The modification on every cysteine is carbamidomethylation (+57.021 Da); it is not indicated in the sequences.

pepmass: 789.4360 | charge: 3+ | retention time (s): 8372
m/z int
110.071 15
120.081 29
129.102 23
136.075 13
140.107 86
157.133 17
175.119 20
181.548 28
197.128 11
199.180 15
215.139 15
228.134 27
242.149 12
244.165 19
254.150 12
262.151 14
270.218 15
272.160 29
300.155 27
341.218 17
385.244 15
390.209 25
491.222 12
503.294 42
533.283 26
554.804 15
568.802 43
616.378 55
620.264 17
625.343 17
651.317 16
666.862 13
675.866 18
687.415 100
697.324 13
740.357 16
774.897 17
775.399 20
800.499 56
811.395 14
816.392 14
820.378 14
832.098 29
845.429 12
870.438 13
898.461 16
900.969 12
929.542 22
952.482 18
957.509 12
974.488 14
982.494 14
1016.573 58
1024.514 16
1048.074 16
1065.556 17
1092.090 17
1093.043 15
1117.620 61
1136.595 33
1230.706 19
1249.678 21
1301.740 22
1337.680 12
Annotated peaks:
175.119  y1 +R
262.151  y2 +S
390.209  y3 +Q
503.294  y4 +L
616.378  y5 +L
687.415  y6 +A
800.499  y7 +I
929.542  y8 +E
1016.573  y9 +S
1117.620  y10 +T
1230.706  y11 +L
1301.740  y12 +A
1048.074  y18²⁺
272.160  b2 +K[Propionyl]S
385.244  b3 +L
1065.556  b8
533.283  b8²⁺
1136.595  b9 +A
568.802  b9²⁺
1249.678  b10 +L
625.343  b10²⁺
675.866  b11²⁺ +T
254.150  b2-H2O
666.862  b11-H2O²⁺
774.897  b13-H2O²⁺
157.133  a1
244.165  a2
197.128  internal-LT-H2O
215.139  internal-LT
242.149  internal-LQ
110.071  Imm-H
775.399  b13-H2O²⁺ isotope
Rank 1: K[Propionyl]SLETEHK[Propionyl]ALTSEIALLQSR
Conf.: 55%
Runners-up: [Propionyl]-KSLETEHK[Propionyl]ALTSEIALLQSR, probability 30%; anything else, probability 15%

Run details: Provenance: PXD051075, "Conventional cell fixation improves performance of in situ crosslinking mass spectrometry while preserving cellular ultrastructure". The study covers Escherichia coli and Homo sapiens. The sample: strain: A549; material: cells; treatment: 4% formaldehyde fixation; dose: 1 mM labeling reagent; time: 30 min labeling; medium: Ham's F-12K with 10% FBS. Protein digestion was performed with trypsin. The spectra come from Orbitrap Eclipse, and fragmentation was by HCD.